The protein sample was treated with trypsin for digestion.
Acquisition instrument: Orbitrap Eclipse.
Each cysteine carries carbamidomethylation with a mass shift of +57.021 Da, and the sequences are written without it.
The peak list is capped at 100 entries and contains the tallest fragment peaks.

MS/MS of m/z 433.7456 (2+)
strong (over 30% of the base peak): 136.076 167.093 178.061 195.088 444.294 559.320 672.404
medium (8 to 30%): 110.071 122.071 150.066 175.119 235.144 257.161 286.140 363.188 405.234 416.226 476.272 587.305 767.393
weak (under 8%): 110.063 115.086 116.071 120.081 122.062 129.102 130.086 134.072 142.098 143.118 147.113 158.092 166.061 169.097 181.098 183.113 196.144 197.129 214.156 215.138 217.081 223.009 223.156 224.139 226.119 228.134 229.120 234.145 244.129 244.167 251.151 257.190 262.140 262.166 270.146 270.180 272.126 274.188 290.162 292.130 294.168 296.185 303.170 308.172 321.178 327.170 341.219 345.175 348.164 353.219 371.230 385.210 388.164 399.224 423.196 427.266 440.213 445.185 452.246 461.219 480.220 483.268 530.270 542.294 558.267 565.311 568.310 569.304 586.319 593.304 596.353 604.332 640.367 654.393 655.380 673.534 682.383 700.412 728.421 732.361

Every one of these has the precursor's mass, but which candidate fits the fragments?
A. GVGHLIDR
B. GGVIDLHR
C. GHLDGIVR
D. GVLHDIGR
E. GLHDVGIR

C - GHLDGIVR. Ion matches (b and y): 2 for A, 2 for B, 11 for C, 3 for D and 6 for E.

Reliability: very high
What each peak is: 110.071 immonium H | 158.092 y1-NH3 | 167.093 a2 | 175.119 y1 | 195.088 b2 | 223.156 internal HL-CO | 229.120 internal LD | 251.151 internal HL | 257.161 y2-NH3 | 270.180 internal GIV | 274.188 y2 | 286.140 internal LDG | 290.162 b3-H2O | 308.172 b3 | 385.210 internal DGIV | 399.224 internal LDGI | 405.234 y7^2 | 423.196 b4 | 427.266 y4-NH3 | 444.294 y4 | 480.220 b5 | 542.294 y5-NH3 | 559.320 y5 | 565.311 a6 | 593.304 b6 | 654.393 y6-H2O | 655.380 y6-NH3 | 672.404 y6
Another precursor seems to contribute: VYQLTDK, 2+, precursor 433.73. Ions: 147.113 y1 | 262.140 y2 | 363.188 y3 | 476.272 y4 | 604.332 y5 | 767.393 y6